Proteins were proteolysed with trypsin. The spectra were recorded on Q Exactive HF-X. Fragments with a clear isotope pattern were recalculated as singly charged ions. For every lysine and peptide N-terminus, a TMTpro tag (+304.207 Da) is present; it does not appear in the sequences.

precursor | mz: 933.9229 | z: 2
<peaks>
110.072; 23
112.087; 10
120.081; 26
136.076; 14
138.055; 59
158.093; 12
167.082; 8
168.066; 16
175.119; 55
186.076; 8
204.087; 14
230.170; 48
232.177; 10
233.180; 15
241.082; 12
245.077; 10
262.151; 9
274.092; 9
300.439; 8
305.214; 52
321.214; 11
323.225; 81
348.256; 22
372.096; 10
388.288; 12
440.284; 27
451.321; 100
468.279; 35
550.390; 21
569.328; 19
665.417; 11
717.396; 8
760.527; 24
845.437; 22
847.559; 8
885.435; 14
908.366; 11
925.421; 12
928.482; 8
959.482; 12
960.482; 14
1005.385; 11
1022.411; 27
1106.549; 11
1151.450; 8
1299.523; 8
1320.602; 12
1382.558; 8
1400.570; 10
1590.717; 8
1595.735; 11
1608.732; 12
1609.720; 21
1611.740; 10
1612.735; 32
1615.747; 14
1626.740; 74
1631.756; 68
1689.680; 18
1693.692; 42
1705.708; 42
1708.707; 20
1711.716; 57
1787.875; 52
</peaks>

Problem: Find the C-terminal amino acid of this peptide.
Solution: Arginine, R.

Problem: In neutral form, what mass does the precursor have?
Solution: Evaluating 2 × (m/z − 1.00728) gives 1865.831 Da.

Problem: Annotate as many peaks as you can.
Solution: 175.119 -> y(1) +R | 262.151 -> y(2) +S | 908.366 -> y(6) | 1022.411 -> y(7) +N | 1151.450 -> y(8) +E | 468.279 -> b(1) +Y | 569.328 -> b(2) +T | 845.437 -> b(4) +FE | 959.482 -> b(5) +N | 1106.549 -> b(6) +F | 158.093 -> y(1)-NH3 | 1005.385 -> y(7)-NH3 | 440.284 -> a(1) | 112.087 -> Imm-R-NH3 | 120.081 -> Imm-F | 136.076 -> Imm-Y | 305.214 -> whole tag | 960.482 -> b(5) isotope

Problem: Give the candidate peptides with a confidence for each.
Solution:
- YTFENFQY[Phospho]QSR, 99%

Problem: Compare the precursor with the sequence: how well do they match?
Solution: Using the theoretical m/z of 933.9228, one obtains an error of +0.1 ppm.

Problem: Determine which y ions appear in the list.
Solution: y1, y2, y6, y7 and y8.

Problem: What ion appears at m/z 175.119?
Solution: Peak m/z 175.119 -> y(1): the last residue (R), charge 1+.

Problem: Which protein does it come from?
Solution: Myozenin-2 (MYOZ2, Q9NPC6), residues 68 to 78.